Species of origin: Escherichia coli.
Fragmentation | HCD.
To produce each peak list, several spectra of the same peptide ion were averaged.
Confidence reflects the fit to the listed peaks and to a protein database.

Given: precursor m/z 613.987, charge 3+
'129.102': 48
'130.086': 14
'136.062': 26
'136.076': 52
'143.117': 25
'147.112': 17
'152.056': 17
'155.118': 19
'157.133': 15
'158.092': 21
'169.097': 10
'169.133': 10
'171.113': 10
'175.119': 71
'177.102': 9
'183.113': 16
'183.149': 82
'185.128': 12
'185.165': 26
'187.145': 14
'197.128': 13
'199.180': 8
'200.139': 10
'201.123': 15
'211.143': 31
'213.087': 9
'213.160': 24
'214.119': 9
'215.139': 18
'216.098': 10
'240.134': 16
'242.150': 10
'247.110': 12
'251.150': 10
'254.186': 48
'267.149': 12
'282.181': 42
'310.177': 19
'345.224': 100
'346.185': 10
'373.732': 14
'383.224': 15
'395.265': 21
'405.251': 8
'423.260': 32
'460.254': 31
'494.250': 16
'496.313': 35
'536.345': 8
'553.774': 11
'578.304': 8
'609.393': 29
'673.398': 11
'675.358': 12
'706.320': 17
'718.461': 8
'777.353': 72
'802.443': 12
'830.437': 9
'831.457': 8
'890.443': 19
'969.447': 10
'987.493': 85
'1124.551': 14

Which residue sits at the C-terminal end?
Arginine, R.

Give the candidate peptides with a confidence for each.
M(ox)VVT(carb)LIHPIAMDDGLR
How sure: 0.99

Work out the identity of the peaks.
y1+ 175.119, y3+ 345.224, y4+ 460.254, y6+ 706.320, y7+ 777.353, y8+ 890.443, y9+ 987.493, y9++ 494.250, y10+ 1124.551, b2+ 247.110, y1-NH3+ 158.092, y10-H2O++ 553.774, b2-CH4SO+ 183.113, b3-CH4SO+ 282.181

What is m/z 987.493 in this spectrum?
It is y9+ at m/z 987.493: the last 9 residues (PIAMDDGLR), charge 1+.

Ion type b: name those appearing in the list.
b2.